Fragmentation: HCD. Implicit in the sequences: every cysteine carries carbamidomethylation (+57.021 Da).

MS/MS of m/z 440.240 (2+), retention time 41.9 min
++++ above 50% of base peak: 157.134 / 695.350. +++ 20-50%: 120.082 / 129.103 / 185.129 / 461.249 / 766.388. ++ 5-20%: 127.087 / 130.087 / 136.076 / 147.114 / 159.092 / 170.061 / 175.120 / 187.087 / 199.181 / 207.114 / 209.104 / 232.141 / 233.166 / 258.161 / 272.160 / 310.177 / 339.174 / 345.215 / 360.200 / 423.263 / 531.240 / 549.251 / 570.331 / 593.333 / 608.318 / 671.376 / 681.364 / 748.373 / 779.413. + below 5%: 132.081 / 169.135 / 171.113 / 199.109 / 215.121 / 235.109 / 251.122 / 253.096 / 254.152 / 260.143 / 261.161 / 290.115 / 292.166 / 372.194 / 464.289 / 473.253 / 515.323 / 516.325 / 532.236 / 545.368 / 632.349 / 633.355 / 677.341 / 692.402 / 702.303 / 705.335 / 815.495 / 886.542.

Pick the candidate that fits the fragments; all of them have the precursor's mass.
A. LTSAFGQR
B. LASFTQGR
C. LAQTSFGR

It's B: LASFTQGR.

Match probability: 0.99
Interpreted peaks:
| m/z | ion |
|---|---|
| 175.12 | y1 |
| 232.14 | y2 |
| 360.20 | y3 |
| 461.25 | y4 |
| 608.32 | y5 |
| 695.35 | y6 |
| 766.39 | y7 |
| 185.13 | b2 |
| 272.16 | b3 |
| 677.34 | y6-H2O |
| 339.17 | y6-H2O++ |
| 748.37 | y7-H2O |
| 254.15 | b3-H2O |
| 157.13 | a2 |
| 207.11 | internal-SF-CO |
| 235.11 | internal-SF |
| 120.08 | immonium F |